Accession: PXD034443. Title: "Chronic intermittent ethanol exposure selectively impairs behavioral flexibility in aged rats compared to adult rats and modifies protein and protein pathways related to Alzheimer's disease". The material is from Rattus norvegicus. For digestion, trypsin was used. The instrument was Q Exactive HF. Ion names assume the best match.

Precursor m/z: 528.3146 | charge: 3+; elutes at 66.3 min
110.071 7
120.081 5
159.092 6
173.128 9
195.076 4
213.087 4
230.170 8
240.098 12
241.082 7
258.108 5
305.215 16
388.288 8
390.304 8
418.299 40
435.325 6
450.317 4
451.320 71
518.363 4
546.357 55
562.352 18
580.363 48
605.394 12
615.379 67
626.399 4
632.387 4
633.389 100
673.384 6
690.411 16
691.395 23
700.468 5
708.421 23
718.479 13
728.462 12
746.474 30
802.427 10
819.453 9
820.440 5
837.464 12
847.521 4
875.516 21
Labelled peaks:
* 451.320 = y(1) +K[+304.2071]
* 580.363 = y(2) +E
* 708.421 = y(3) +Q
* 837.464 = y(4) +E
* 418.299 = b(1) +[+304.2071]-L
* 546.357 = b(2) +Q
* 633.389 = b(3) +S
* 746.474 = b(4) +L
* 875.516 = b(5) +E
* 562.352 = y(2)-H2O
* 690.411 = y(3)-H2O
* 691.395 = y(3)-NH3
* 819.453 = y(4)-H2O
* 820.440 = y(4)-NH3
* 615.379 = b(3)-H2O
* 728.462 = b(4)-H2O
* 390.304 = a(1)
* 518.363 = a(2)
* 605.394 = a(3)
* 718.479 = a(4)
* 847.521 = a(5)
* 240.098 = int EQ-H2O
* 258.108 = int EQ
* 305.215 = tag ion
Candidates:
1. [+304.2071]-LQSLEQEK[+304.2071] [firm]
Elemental formula: C57[13C]14H121N13[15N]4O22
Calculated mass: 1581.9223 Da
Mass error: -0.2 ppm
Matched intensity: 86%
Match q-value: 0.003
Organism: Rattus norvegicus
Stretches of unproven order: none